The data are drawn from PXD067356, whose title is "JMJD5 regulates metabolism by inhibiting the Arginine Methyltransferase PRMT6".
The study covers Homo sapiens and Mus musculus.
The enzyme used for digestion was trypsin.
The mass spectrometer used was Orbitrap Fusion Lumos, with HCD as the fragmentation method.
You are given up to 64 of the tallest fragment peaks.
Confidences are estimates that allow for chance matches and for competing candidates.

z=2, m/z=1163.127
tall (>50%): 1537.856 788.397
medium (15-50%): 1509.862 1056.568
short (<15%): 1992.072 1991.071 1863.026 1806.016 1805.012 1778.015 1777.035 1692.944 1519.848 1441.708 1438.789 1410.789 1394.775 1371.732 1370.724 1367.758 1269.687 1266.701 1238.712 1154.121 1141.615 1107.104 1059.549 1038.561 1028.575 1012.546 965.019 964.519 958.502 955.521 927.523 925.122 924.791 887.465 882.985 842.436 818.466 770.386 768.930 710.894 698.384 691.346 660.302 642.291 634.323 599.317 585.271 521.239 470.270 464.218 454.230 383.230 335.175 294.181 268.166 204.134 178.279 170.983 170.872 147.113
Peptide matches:
- [Acetyl]-ATRVEVGSITPLTAVPGLGEMGK 99%
Modifications: acetylation on the N-terminus
Monoisotopic mass: 2324.2410 Da
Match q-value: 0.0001
Organism: Homo sapiens
Observed mass: 2324.239 Da
Ions assigned: y8 at 788.397, b15 at 1537.856, a15 at 1509.862, b10 at 1056.568, b14 at 1438.789, y9 at 887.465, y3 at 335.175, y13 at 1269.687, y5 at 521.239, b9 at 955.521, y2 at 204.134, int PGLGE at 454.230, b20 isotope at 1992.072, b12 at 1266.701, y8-H2O at 770.386, b18 isotope at 1806.016, y6 at 634.323, b14-H2O++ at 710.894, int PGLGEM at 585.271, y10 at 958.502, a14 at 1410.789, y7 at 691.346, y11 at 1059.549, b6 at 698.384, b18 at 1805.012, parent-H2O++ at 1154.121, b10-H2O at 1038.561, b13 at 1367.758, y14 isotope at 1371.732, a12 at 1238.712, a10 at 1028.575, b5 at 599.317, a9 at 927.523, y4 at 464.218, y14 at 1370.724, b20 at 1991.071, b8 at 842.436, int AVP at 268.166, int PLTA at 383.230, y1 at 147.113, b4 at 470.270, b15-H2O at 1519.848